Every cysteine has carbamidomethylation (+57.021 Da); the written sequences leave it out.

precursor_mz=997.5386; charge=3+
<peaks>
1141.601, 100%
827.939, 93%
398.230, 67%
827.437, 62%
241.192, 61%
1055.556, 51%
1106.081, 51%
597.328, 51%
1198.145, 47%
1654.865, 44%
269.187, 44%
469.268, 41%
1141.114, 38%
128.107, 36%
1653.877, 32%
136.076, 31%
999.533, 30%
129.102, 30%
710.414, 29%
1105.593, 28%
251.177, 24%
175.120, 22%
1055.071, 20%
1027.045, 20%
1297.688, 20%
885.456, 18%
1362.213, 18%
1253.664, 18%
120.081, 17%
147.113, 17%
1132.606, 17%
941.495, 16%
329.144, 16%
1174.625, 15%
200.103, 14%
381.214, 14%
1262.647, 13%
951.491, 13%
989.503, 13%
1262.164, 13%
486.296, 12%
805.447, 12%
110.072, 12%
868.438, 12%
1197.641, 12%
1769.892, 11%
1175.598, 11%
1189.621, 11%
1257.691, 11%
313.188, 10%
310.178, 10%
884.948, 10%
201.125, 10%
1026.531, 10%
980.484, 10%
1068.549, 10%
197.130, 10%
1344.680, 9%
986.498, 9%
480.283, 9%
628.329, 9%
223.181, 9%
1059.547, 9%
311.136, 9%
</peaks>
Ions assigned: 147.11 is y1, 310.18 is y2, 381.21 is y3, 480.28 is y4, 805.45 is y7, 1653.88 is y14, 827.44 is y14++, 884.95 is y15++, 941.50 is y16++, 1197.64 is y22++, 269.19 is b2, 398.23 is b3, 469.27 is b4, 597.33 is b5, 710.41 is b6, 129.10 is y1-H2O, 251.18 is b2-H2O, 128.11 is a1, 241.19 is a2, 197.13 is int. PV, 200.10 is int. AQ, 311.14 is int. EAQ-H2O, 313.19 is int. AQI, 329.14 is int. EAQ, 110.07 is imm H, 136.08 is imm Y, 827.94 is y14++ isotope, 885.46 is y15++ isotope
Assignment: (ac)-LLEAQIATGGIIDPEESHRLPVEVAYK (0.90)
Modified residues: acetylation on the N-terminus
Molecular formula: C134H216N34O43
Theoretical neutral mass: 2989.5761 Da
Backbone bonds with an ion: 13 of 26
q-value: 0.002
Protein match: Plectin (PLEC, Q15149)
Species: Homo sapiens

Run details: Biological source: Homo sapiens. Sample conditions: material: integrin adhesion complexes from keratinocytes; time: 72 h culture; extract: DTBP-crosslinked integrin adhesion complex isolation, in-gel trypsin digestion. Protein digestion was performed with trypsin. The peptides were measured on Q Exactive HF.